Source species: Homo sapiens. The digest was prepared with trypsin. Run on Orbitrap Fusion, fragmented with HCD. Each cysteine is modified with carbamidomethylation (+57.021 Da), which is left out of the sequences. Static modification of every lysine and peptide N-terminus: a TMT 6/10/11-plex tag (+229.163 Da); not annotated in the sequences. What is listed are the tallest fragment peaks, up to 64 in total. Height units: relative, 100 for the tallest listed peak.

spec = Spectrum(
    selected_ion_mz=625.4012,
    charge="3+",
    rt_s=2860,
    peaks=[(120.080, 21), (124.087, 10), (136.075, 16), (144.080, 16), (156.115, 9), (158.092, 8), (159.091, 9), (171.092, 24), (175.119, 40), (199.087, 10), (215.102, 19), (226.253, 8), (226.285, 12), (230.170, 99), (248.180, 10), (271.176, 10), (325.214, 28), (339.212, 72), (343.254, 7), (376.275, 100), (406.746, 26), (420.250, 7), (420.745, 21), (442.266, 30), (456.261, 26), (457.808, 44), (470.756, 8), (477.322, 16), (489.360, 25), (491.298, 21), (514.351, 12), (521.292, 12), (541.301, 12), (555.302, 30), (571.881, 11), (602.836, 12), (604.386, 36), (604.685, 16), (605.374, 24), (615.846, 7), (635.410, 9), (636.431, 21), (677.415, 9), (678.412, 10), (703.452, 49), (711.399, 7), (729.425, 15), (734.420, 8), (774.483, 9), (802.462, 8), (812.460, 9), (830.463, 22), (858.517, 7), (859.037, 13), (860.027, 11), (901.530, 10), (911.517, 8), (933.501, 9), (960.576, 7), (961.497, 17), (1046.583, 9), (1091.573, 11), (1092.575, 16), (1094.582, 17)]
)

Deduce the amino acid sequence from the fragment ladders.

A neutral mass of 1873.182 Da follows from the precursor at m/z 625.4012 with charge 3+.

y series, C-terminal residue first, counted from water plus a proton (19.018):
y1 376.275: +357.257 = K(+229.16)
y2 477.322: +101.047 = T
y3 605.374: +128.052 = Q
y4 734.420: +129.046 = E
y6 960.576: +226.156 = a mass that would fit L/I + L/I
Remaining mass between the last y ion and MH+: 913.61 = a gap that this step does not resolve

Result: {913.61}{226.156}EQTK, incomplete where a mass is shown.

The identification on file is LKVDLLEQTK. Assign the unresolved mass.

913.61: [TMT6plex]-LK[TMT6plex]VD, 913.600 by calculation
226.156: LL, 226.168 by calculation
Its calculated mass is 1873.186 Da, and the precursor gives 1873.182.

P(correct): 99%
Explained peaks: y1 = 376.275, whole tag = 230.170, b4 2+ = 457.808, y3 = 605.374, y2 = 477.322, b5 2+ = 514.351, b7 2+ = 635.410, y4 = 734.420, y6 = 960.576, b1 = 343.254